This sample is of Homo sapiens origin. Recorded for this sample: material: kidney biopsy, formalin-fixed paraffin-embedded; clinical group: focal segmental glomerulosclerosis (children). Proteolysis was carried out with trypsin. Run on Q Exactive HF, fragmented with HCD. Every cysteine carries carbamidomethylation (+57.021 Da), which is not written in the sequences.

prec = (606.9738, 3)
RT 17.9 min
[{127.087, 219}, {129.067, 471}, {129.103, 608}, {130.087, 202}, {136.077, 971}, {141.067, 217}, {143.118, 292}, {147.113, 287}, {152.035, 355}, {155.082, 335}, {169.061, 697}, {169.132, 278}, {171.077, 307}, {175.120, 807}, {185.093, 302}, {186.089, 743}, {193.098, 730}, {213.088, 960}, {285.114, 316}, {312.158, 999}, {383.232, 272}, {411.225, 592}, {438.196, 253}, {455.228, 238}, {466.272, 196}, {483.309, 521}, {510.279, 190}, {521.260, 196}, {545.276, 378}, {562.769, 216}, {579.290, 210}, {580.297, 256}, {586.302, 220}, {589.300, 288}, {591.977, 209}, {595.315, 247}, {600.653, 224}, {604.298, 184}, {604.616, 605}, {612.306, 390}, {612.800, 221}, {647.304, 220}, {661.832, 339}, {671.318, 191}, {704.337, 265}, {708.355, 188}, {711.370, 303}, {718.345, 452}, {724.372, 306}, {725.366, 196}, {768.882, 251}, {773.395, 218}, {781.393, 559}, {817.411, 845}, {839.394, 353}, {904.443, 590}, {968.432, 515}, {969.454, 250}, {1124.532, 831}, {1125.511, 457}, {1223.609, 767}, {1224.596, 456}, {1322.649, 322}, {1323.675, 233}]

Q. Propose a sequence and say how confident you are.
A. GQPDVVVK[Formyl]EDEEYKR
Confidence: 90%
Runners-up: none found

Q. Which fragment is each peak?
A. 136.077 -> imm(Y), 169.061 -> b2-17, 175.120 -> y1, 186.089 -> b2, 312.158 -> int. PDV, 411.225 -> int. PDVV, 466.272 -> y3, 545.276 -> y13(3+), 562.769 -> y8(2+), 579.290 -> b6-17, 595.315 -> y4, 612.306 -> y9(2+), 612.800 -> b11(2+), 661.832 -> y10(2+), 711.370 -> y11(2+), 724.372 -> y5, 768.882 -> y12(2+), 817.411 -> y13(2+), 839.394 -> y6, 968.432 -> y7, 1124.532 -> y8, 1223.609 -> y9, 1224.596 -> b11, 1322.649 -> y10